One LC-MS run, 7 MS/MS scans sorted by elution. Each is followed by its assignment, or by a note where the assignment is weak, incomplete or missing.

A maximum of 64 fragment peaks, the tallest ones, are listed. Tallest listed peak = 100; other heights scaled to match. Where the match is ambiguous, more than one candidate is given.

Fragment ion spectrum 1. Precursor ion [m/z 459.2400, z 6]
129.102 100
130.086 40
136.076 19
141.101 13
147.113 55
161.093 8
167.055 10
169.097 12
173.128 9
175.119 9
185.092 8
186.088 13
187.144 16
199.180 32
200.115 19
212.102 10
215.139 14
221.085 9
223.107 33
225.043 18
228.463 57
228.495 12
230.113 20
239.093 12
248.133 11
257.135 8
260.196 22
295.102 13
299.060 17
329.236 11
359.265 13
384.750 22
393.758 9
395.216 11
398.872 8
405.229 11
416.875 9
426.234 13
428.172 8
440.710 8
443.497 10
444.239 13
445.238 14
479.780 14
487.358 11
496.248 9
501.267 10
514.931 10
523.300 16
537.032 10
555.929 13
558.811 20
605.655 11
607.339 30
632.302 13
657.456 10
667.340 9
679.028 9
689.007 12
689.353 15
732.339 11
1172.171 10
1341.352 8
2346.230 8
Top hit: LTQTSGQSTHTHKEPASGDEGIKVLK with an M+1 precursor 60%; alternatively LTQTSGQ[+0.9840]STHTHKEPASGDEGIKVLK 25%
Deamidation and a 13C precursor both add about 1 Da.
Explained peaks (first sequence): 129.102 y1-18 | 130.086 y1-17 | 147.113 y1 | 187.144 a2 | 215.139 b2 | 260.196 y2 | 329.236 y6(2+) | 359.265 y3 | 384.750 y7-18(2+) | 393.758 y7(2+) | 405.229 y12(3+) | 426.234 b4-18 | 444.239 b4 | 479.780 y9(2+) | 487.358 y4 | 496.248 internal THKE | 523.300 y10(2+) | 558.811 y11(2+) | 607.339 y12(2+) | 657.456 y6

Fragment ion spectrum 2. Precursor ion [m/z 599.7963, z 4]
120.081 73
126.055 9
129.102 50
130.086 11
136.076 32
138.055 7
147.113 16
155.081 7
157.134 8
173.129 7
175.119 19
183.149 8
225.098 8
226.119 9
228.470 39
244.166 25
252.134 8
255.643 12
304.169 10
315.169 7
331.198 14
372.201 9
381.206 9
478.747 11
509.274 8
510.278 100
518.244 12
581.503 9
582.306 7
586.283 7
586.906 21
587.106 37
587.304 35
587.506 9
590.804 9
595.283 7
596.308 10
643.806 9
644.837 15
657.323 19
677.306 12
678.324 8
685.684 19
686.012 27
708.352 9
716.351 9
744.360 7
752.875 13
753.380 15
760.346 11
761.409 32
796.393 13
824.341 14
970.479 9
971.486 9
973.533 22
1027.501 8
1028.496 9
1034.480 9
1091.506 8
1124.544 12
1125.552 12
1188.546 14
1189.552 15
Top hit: VDKNEAFSSEDSLGENKTISPK with an M+1 precursor 90%
Explained peaks: 120.081 imm. F | 129.102 y1-18 | 130.086 y1-17 | 147.113 y1 | 244.166 y2 | 331.198 y3 | 586.283 b5 | 644.837 y12(2+) | 657.323 b6 | 744.360 y14-17(2+) | 752.875 y14(2+) | 753.380 y14(2+) iso1 | 796.393 y15(2+) | 973.533 y9

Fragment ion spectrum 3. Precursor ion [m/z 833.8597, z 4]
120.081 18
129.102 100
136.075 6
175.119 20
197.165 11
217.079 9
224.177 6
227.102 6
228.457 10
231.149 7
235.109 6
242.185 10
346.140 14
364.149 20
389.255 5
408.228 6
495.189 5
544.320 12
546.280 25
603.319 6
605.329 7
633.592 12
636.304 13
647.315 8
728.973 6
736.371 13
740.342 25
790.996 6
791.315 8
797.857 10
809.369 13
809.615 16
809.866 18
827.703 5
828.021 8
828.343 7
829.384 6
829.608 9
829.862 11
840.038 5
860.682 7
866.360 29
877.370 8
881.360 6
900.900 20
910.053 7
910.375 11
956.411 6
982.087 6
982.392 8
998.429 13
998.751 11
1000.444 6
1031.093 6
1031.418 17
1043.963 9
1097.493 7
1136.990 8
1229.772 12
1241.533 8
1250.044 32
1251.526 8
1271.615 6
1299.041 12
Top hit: KIFSEMPEGESAQHS[+79.9663]DGESDFERDAGIQR 98%
Explained peaks: 120.081 imm. F | 175.119 y1 | 224.177 b2-18 | 227.102 internal PE | 235.109 internal FS | 242.185 b2 | 346.140 internal FSE-18 | 364.149 internal FSE | 389.255 b3 | 408.228 y7(2+) | 495.189 internal FSEM | 544.320 y5 | 546.280 y9(2+) | 605.329 b5 | 633.592 y16(3+) | 647.315 y11(2+) | 728.973 y19(3+) | 736.371 b6 | 740.342 y13(2+) | 790.996 y21(3+) | 797.857 y14(2+) | 809.369 prec-98(4+) | 809.615 prec-98(4+) iso1 | 809.866 prec-98(4+) iso2 | 829.608 prec-17(4+) | 829.862 prec-17(4+) iso1 | 866.360 y23(3+) | 881.360 y15(2+) | 900.900 y16-98(2+) | 910.053 y24(3+) | 1000.444 y18-98(2+) | 1031.093 y27(3+) | 1043.963 y19-98(2+) | 1136.990 y21-98(2+) | 1250.044 y23-98(2+) | 1299.041 y23(2+)

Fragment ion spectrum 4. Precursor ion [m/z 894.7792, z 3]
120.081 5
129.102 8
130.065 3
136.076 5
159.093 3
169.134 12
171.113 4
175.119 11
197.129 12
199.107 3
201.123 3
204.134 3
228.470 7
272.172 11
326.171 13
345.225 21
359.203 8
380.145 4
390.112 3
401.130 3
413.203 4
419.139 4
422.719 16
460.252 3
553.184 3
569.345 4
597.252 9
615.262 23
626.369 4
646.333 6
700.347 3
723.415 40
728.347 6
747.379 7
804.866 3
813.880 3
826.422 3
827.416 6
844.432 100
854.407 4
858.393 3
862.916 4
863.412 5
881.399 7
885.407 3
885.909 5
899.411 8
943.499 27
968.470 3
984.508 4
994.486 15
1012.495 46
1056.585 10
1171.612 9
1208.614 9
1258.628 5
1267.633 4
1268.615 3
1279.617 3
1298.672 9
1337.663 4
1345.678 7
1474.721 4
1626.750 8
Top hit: TKVEN[-17.0265]GEGTIPVESSDIVPTWDGIR 65%; alternatively something else 35%
Explained peaks: 159.093 imm. W | 169.134 internal PV-28 | 171.113 internal GI | 175.119 y1 | 197.129 internal PV | 199.107 internal PT | 326.171 internal PVE | 345.225 y3 | 413.203 internal PVES | 419.139 internal ESSD | 422.719 y7(2+) | 460.252 y4 | 615.262 internal PVESSD | 646.333 y5 | 747.379 y6 | 804.866 b16-18(2+) | 813.880 b16(2+) | 826.422 y7-18 | 844.432 y7 | 881.399 b9-18 | 899.411 b9 | 943.499 y8 | 994.486 b10-18 | 1012.495 b10 | 1056.585 y9 | 1171.612 y10 | 1208.614 b12 | 1337.663 b13 | 1345.678 y12 | 1474.721 y13 | 1626.750 b16

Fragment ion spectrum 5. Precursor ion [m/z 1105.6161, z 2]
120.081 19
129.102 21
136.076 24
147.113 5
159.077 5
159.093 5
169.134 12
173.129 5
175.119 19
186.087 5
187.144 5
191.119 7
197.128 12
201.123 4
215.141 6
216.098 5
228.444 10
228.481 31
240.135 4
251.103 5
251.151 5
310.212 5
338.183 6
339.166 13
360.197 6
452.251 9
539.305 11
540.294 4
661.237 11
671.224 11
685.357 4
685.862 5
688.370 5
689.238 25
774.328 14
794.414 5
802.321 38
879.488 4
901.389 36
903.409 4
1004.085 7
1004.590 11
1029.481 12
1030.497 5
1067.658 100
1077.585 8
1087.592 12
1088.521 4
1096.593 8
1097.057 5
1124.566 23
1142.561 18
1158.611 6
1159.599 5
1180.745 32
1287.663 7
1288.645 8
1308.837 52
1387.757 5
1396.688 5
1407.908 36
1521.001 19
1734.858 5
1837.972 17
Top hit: SDMMSHLVKIPGIIIAASAVR with an M+1 precursor 90%
Explained peaks: 159.077 internal AS | 175.119 y1 | 251.151 internal HL | 338.183 internal SHL | 671.224 b6-18 | 689.238 b6 | 774.328 a7 | 802.321 b7 | 901.389 b8 | 1004.085 y19(2+) | 1004.590 y19(2+) iso1 | 1029.481 b9 | 1067.658 y11 | 1096.593 prec-17(2+) | 1124.566 b10-18 | 1142.561 b10 | 1180.745 y12 | 1308.837 y13 | 1407.908 y14 | 1521.001 y15

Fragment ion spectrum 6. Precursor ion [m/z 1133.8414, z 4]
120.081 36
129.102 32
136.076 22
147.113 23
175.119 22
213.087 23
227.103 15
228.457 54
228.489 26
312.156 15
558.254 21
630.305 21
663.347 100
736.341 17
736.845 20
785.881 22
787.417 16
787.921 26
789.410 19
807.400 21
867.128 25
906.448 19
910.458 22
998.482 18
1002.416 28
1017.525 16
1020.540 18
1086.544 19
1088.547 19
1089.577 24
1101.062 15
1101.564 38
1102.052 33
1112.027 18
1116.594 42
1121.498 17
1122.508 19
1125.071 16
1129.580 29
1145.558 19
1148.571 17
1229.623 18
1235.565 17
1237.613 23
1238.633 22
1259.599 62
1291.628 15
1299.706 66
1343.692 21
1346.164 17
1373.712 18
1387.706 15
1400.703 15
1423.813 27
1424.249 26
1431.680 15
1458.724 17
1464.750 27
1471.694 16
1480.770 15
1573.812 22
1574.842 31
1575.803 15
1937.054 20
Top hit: IDQLDREQFNPDVITFPIIVHFGIRPAQLSYAGDPQYQK with an M+3 precursor 90%
Explained peaks: 120.081 imm. F | 129.102 y1-18 | 136.076 imm. Y | 147.113 y1 | 312.156 internal PDV | 630.305 b10(2+) | 663.347 y5 | 736.341 b12(2+) | 736.845 b12(2+) iso1 | 785.881 b13(2+) | 906.448 y8 | 998.482 b8 | 1088.547 y19(2+) | 1129.580 y20-17(2+) | 1145.558 b9 | 1259.599 b10 | 1299.706 y23(2+) | 1471.694 b12

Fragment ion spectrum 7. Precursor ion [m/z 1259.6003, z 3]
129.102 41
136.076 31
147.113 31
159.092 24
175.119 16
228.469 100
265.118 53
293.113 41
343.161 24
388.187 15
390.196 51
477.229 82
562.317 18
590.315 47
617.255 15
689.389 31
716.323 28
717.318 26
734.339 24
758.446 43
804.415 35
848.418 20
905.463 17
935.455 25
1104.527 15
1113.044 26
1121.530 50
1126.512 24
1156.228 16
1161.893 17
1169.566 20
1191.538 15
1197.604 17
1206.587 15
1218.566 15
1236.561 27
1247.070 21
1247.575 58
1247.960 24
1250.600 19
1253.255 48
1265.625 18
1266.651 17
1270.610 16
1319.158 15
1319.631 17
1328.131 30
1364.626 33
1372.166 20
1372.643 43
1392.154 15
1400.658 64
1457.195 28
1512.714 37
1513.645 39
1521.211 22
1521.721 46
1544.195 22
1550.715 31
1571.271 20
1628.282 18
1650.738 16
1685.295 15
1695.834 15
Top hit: EYLDNVQLGHILEREGGWDSVQDWMDVLSGGEK with an M+2 precursor 80%; alternatively EYLDNVQ[+0.9840]LGHILEREGGWDSVQDWMDVLSGGEK with an M+1 precursor 20%
Deamidation and a 13C precursor both add about 1 Da.
Explained peaks (first sequence): 129.102 y1-18 | 136.076 imm. Y | 147.113 y1 | 159.092 imm. W | 265.118 a2 | 293.113 b2 | 343.161 internal LDN | 388.187 b3-18 | 390.196 y4 | 477.229 y5 | 590.315 y6 | 617.255 b5-18 | 689.389 y7 | 716.323 b6-18 | 717.318 b6-17 | 734.339 b6 | 804.415 y8 | 905.463 b15(2+) | 935.455 y9 | 1104.527 b19-17(2+) | 1113.044 b19(2+) | 1121.530 y10 | 1169.566 b10 | 1218.566 y11-18 | 1236.561 y11 | 1247.070 y22(2+) | 1247.575 y22(2+) iso1 | 1253.255 prec-17(3+) | 1265.625 b11-17 | 1364.626 y12 | 1372.166 y24(2+) | 1392.154 y25-17(2+) | 1400.658 y25(2+) | 1457.195 y26(2+) | 1512.714 y27-17(2+) | 1521.211 y27(2+) | 1521.721 y27(2+) iso1 | 1550.715 y14 | 1685.295 y30(2+)

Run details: Sample from Homo sapiens. Recorded for this sample: strain: HEK-293T; material: nuclear extract; extract: mNeonGreen-Trap immunoprecipitation. The sample was digested using trypsin. Recorded with HCD fragmentation (instrument: Orbitrap Exploris 480).